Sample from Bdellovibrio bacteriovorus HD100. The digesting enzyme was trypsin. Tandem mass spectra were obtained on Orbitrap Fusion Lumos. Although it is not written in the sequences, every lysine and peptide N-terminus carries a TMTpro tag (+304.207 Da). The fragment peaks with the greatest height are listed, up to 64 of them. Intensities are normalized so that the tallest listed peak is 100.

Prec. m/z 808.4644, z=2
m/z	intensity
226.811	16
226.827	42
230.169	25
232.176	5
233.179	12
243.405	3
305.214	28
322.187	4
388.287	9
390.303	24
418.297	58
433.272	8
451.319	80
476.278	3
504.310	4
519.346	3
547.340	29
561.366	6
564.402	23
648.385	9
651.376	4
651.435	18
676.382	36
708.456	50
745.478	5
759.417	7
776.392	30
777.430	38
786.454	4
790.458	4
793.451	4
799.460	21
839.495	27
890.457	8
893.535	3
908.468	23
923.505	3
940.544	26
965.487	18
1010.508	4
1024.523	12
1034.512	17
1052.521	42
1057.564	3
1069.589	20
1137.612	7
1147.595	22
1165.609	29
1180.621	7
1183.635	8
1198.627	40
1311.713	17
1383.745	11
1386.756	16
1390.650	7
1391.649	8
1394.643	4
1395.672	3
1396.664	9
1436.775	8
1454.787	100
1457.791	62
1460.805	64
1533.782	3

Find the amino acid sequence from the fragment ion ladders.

The precursor, m/z 808.4644 with charge state 2+, has neutral mass 1614.914 Da.

Here is the y series, read from the C-terminus and starting from water plus a proton (19.018):
y1 451.319: +432.301 = K(+304.21)
y2 564.402: +113.083 = L/I
y3 651.435: +87.033 = S
y4 708.456: +57.021 = G
y5 839.495: +131.039 = M
y6 940.544: +101.049 = T
y7 1069.589: +129.045 = E
y8 1198.627: +129.038 = E
Last y ion to whole peptide (MH+): 417.29 = L/I with the terminal +304.21

b-ion ladder, read starting at the N-terminus, from a single proton (1.007):
b1 418.297: +417.290 = L/I with the terminal +304.21
b2 547.340: +129.043 = E
b3 676.382: +129.042 = E
b4 777.430: +101.048 = T
b5 908.468: +131.038 = M
b6 965.487: +57.019 = G
b7 1052.521: +87.034 = S
b8 1165.609: +113.088 = L/I
What remains between the final b ion and the whole peptide (MH+, less water)? 432.30 = K(+304.21)

Record: peptide IEETMGSIK, matched; mass 1614.915 Da, calculated. The mass differences alone cannot distinguish L from I.

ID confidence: firm, 99%
Ion assignments:
cleaved tag	305.214
a1	390.303
b1	418.297
y1	451.319
a2	519.346
b2	547.340
y2	564.402
a3	648.385
y3	651.435
b3	676.382
y4	708.456
b4-H2O	759.417
b4	777.430
precursor-H2O++	799.460
y5	839.495
b5-H2O	890.457
b5	908.468
y6	940.544
b6	965.487
a7	1024.523
b7-H2O	1034.512
b7	1052.521
y7	1069.589
a8	1137.612
b8-H2O	1147.595
b8	1165.609
y8-H2O	1180.621
y8	1198.627